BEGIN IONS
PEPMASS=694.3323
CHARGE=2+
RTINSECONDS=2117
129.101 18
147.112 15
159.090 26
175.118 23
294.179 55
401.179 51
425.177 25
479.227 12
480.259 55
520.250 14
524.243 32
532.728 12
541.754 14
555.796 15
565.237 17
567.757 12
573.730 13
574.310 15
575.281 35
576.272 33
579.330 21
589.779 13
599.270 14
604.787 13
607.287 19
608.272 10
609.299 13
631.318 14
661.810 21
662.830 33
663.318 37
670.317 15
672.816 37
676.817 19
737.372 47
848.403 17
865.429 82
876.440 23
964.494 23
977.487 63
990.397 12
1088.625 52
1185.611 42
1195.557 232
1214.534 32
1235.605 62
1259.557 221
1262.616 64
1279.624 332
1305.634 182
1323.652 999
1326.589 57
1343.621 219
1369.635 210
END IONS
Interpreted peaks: no ion series assigned
Likeliest peptide: unassigned
Measured neutral mass: 1386.650 Da

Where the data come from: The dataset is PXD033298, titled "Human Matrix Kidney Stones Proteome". Organism: Homo sapiens. Recorded for this sample: material: kidney matrix stone; clinical group: nephrolithiasis; extract: guanidine HCl/EDTA protein extract, tryptic digest. Digestion of the proteins employed trypsin. MS instrument: Orbitrap Fusion.